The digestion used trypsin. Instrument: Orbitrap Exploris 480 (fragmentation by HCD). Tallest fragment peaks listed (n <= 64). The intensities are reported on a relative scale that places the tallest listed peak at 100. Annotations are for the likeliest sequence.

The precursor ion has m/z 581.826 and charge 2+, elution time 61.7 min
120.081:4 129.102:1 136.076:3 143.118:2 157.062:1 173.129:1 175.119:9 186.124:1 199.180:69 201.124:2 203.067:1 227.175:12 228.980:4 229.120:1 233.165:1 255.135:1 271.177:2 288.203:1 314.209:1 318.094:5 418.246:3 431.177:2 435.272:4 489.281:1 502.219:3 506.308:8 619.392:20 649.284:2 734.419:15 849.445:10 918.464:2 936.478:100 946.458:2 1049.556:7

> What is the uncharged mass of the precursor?
1161.637 Da, i.e. (m/z − 1.00728) × 2.

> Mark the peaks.
mz,ion
175.119,y1
288.203,y2
435.272,y3
506.308,y4
619.392,y5
734.419,y6
849.445,y7
936.478,y8
1049.556,y9
227.175,b2
314.209,b3
271.177,y2-NH3
418.246,y3-NH3
489.281,y4-NH3
918.464,y8-H2O
199.180,a2
173.129,internal IS-CO
201.124,internal IS
203.067,internal SD
229.120,internal DL
318.094,internal SDD
431.177,internal ISDD
120.081,imm. F

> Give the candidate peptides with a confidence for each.
LISDDLAFIR (99%)

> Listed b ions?
b2 and b3.